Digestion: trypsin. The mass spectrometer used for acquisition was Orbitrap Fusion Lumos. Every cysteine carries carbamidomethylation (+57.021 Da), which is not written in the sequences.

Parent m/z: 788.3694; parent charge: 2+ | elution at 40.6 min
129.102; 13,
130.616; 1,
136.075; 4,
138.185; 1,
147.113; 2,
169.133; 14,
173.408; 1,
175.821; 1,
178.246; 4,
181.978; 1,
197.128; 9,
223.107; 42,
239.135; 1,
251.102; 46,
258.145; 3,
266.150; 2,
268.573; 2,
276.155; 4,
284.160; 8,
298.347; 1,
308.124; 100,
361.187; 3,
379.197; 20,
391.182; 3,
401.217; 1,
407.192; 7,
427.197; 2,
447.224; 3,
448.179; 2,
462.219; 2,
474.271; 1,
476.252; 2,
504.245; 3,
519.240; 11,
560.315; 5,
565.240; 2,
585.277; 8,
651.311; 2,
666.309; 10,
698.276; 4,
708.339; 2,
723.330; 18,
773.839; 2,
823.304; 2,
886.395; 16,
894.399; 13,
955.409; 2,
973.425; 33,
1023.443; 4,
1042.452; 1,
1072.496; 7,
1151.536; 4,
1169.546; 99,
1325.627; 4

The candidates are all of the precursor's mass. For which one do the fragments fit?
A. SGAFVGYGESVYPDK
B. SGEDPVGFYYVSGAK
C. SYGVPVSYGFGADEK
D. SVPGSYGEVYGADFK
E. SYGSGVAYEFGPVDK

SYGVPVSYGFGADEK, candidate C.

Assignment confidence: 99%
Ions assigned:
m/z 129.102: y1-H2O
m/z 136.075: immonium Y
m/z 147.113: y1
m/z 169.133: internal VP-CO
m/z 197.128: internal VP
m/z 223.107: a2
m/z 251.102: b2
m/z 258.145: y2-H2O
m/z 266.150: internal PVS-H2O
m/z 276.155: y2
m/z 284.160: internal PVS
m/z 308.124: b3
m/z 379.197: a4
m/z 391.182: y3
m/z 407.192: b4
m/z 447.224: internal PVSY
m/z 462.219: y4
m/z 476.252: a5
m/z 504.245: b5
m/z 519.240: y5
m/z 585.277: y11(2+)
m/z 651.311: internal PVSYGF
m/z 666.309: y6
m/z 723.330: y7
m/z 886.395: y8
m/z 955.409: y9-H2O
m/z 973.425: y9
m/z 1072.496: y10
m/z 1151.536: y11-H2O
m/z 1169.546: y11
m/z 1325.627: y13